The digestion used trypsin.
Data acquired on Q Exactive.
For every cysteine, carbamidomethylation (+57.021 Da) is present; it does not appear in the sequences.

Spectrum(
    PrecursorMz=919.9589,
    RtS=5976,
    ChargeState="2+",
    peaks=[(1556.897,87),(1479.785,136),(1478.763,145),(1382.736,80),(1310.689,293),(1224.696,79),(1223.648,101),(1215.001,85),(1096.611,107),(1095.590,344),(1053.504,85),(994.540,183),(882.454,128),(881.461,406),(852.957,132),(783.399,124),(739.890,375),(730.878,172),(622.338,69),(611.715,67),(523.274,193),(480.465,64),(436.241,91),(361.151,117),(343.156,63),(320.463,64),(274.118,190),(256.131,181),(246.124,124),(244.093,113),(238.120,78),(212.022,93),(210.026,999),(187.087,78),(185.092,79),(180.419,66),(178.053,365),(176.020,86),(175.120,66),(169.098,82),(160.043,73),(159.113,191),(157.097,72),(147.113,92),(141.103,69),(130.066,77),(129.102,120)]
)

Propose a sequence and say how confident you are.
SWSPASQTLSTAVSTSTK (confident)

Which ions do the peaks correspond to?
147.11 [y1] | 436.24 [y4] | 523.27 [y5] | 622.34 [y6] | 881.46 [y9] | 994.54 [y10] | 1095.59 [y11] | 1223.65 [y12] | 1310.69 [y13] | 1478.76 [y15] | 739.89 [y15(2+)] | 783.40 [y16(2+)] | 274.12 [b2] | 361.15 [b3] | 129.10 [y1-18] | 730.88 [y15-18(2+)] | 246.12 [a2] | 141.10 [PA-28 internal] | 157.10 [SP-28 internal] | 169.10 [PA internal] | 185.09 [SP internal] | 238.12 [SPA-18 internal] | 256.13 [SPA internal]

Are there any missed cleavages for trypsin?
No missed cleavages.

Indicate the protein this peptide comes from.
Mediator of RNA polymerase II transcription subunit 14 (MED14, Q9SR02), residues 817 to 834; it is shared, with other genes numbering 1.

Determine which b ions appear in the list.
b2 and b3.

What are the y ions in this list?
y1, y4, y5, y6, y9, y10, y11, y12, y13, y15 and y16.